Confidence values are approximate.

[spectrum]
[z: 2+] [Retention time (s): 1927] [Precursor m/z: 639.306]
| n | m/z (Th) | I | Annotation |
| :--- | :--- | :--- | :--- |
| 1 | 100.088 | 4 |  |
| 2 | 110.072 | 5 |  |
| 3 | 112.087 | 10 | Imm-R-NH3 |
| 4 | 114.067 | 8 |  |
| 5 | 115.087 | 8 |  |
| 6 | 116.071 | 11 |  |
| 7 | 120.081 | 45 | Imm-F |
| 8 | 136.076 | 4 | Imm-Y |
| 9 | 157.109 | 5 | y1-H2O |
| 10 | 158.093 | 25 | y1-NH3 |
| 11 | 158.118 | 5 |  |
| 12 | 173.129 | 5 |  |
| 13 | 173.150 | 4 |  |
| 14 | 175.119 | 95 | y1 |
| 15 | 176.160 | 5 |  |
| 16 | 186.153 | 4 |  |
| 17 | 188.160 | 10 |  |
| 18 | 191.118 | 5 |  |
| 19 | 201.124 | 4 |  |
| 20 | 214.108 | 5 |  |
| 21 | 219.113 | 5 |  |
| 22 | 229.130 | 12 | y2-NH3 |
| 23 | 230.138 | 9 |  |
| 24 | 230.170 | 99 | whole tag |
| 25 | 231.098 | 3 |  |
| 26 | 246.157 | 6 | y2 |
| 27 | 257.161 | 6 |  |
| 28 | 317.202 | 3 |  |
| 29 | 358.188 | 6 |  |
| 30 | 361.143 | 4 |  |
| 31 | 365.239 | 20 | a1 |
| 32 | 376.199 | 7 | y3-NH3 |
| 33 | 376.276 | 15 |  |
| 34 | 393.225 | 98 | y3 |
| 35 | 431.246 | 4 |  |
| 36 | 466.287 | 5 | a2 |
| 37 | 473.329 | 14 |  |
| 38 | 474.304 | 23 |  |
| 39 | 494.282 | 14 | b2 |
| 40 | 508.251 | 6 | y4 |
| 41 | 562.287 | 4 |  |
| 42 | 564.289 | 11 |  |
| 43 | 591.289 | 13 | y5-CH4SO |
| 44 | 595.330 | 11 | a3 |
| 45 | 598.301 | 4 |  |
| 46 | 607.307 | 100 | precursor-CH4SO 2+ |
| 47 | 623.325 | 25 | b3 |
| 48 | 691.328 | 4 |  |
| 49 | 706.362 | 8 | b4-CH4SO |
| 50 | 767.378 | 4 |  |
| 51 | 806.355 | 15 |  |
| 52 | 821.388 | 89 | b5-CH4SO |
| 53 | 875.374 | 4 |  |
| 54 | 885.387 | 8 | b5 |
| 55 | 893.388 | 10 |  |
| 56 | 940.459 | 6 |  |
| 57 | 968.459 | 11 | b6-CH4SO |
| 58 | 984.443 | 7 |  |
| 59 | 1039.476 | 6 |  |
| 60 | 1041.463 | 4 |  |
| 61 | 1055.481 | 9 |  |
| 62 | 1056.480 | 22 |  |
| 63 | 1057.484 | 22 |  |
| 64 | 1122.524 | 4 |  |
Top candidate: (tmt)-YTEM(ox)DFAR
Est. probability: 0.99
Other contenders: none close
Mods: a TMT 6/10/11-plex tag on the N-terminus and oxidation on M4
Elemental formula: C53[13C]4H85N12[15N]O18S
Calculated mass: 1276.5961 Da
Explained intensity: 70%
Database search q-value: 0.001
Protein: mRNA turnover protein 4 homolog (Mrto4, Q9D0I8)
Location: 119-126
Neutral mass: 1276.597 Da

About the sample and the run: Origin (species): Mus musculus. Conditions of this sample: strain: C57BL/6 background; material: tibialis anterior muscle; health: mixed: healthy and Duchenne muscular dystrophy models; time: 16 weeks of age; multiplexed genotypes: wild type, mdx, mdx52 (3 mice each); fraction: IEF fraction 35. Peptides were produced with trypsin as the protease. Instrument used: Q Exactive. Fragmentation used: HCD.